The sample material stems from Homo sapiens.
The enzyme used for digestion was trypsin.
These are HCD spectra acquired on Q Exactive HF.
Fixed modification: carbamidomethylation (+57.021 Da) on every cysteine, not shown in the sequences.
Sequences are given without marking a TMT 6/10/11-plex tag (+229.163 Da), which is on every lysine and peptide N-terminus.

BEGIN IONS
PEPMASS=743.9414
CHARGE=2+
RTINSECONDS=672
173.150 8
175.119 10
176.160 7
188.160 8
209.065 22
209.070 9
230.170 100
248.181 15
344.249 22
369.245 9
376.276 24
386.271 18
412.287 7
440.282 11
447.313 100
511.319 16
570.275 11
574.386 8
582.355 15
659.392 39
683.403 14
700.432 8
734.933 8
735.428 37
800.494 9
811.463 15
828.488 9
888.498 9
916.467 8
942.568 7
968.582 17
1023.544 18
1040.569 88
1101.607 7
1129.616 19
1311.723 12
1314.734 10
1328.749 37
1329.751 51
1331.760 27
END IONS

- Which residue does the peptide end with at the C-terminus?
  K = lysine.

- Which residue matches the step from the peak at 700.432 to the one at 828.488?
  Gap of 128.056 observed, consistent with residue mass 128.059 for glutamine (Q).

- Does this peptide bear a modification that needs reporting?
  Nope.

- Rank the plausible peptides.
  RAAATQPDAK
Est. probability: 99%
Other possibilities: none

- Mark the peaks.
  tag ion 230.17, y1 376.28, b1 386.27, b2-NH3 440.28, y2 447.31, b3-NH3 511.32, b4-NH3 582.36, y4 659.39, b5-NH3 683.40, b5 700.43, precursor-H2O++ 734.93, precursor-NH3++ 735.43, a6 800.49, b6-NH3 811.46, b6 828.49, y6 888.50, b8-NH3 1023.54, b8 1040.57, y9 1101.61

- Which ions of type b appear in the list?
  b1, b5, b6 and b8.

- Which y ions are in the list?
  y1, y2, y4, y6 and y9.